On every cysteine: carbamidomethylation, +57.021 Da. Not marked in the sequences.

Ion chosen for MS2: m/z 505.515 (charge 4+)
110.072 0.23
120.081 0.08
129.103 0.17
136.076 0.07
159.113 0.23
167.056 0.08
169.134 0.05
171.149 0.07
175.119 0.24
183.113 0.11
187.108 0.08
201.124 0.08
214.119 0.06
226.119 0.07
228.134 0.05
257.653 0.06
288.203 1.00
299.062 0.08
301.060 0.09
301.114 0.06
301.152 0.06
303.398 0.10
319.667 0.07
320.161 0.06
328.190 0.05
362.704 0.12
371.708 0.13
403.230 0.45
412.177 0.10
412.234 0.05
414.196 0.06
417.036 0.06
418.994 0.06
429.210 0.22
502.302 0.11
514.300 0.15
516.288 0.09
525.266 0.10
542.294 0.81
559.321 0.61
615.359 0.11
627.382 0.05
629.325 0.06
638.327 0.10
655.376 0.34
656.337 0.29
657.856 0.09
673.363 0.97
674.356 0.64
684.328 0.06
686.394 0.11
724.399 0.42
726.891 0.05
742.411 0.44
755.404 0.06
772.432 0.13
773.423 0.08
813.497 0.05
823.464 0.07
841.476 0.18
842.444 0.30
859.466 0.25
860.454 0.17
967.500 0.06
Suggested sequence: INMAHLCVIGSHAVNGVAR
Estimated confidence: probable, 90%
Modified residues: only the fixed ones
Calculated monoisotopic mass: 2018.0302 Da
Protein's organism: Homo sapiens
Observed mass: 2018.031 Da
Annotated peaks: y1 = 175.119, Imm-H = 110.072, y6 = 615.359, y7 = 686.394, y5 = 516.288, y8 = 823.464, y10 = 967.500, b2 = 228.134, y14²⁺ = 726.891, y8²⁺ = 412.234

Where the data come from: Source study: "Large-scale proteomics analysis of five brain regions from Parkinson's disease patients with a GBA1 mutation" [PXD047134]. The sample material stems from Homo sapiens. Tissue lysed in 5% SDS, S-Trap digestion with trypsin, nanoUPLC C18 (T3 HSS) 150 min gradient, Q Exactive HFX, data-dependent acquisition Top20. Recorded for this sample: material: brain tissue; clinical group: idiopathic Parkinson's disease. Proteins were proteolysed with trypsin. Frag. method: HCD.